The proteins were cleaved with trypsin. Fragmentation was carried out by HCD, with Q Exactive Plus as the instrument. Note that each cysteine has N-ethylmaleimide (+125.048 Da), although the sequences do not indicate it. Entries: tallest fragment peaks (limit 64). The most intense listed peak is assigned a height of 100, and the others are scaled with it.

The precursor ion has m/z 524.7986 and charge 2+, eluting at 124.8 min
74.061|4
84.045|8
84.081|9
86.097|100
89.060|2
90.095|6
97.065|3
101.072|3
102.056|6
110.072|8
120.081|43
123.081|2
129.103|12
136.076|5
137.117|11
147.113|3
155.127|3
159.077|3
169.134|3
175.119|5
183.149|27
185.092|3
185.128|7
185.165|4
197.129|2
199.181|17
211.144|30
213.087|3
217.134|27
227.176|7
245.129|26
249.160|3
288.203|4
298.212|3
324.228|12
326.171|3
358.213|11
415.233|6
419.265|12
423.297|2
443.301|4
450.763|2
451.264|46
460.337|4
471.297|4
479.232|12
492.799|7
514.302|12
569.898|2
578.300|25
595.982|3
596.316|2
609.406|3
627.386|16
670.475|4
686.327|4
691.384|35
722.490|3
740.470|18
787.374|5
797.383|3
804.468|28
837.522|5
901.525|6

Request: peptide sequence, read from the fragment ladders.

Precursor at m/z 524.7986 and 2+, hence neutral mass 1047.583 Da.

The y series goes from the C-terminus, and its starting value is water plus a proton (19.018):
y1 185.128: +166.110 = R(+10.01)
y3 479.232: +294.104 = a gap that could be F + M(+15.99), or M + Y
y4 578.300: +99.068 = V
y5 691.384: +113.084 = L/I
y6 804.468: +113.084 = L/I
y7 901.525: +97.057 = P
Delta (MH+ - last y): 147.06 = F

Take a proton (1.007) as the start and read the b series from the N-terminus:
b2 245.129: +244.122 = a gap that could be F + P, or L/I + M
b3 358.213: +113.084 = L/I
b4 471.297: +113.084 = L/I

That gives FPLLV[gap 294.104]R(+10.01); these steps do not settle the rest. Leu and Ile weigh the same, so both are written L.

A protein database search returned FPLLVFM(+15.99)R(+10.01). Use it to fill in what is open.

FM(+15.99) accounts for the 294.104 gap (calc. 294.104).
The whole peptide comes to 1047.581 Da, against 1047.583 measured.

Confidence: confident
Annotation:
ion	m/z
immonium L/I	86.097
y7^2	451.264
immonium F	120.081
y5	691.384
internal PL	211.144
y6	804.468
internal PL-28	183.149
a2	217.134
b2	245.129
y4	578.300
y6-64	740.470
internal LL-28	199.181
y5-64	627.386
internal PLL	324.228
y4-64	514.302
y7-64^2	419.265
y3	479.232
b3	358.213
internal LL	227.176
precursor-64^2	492.799
y1	185.128
y3-64	415.233
y7	901.525
y7-64	837.522
b4	471.297
a4	443.301
internal PLLV	423.297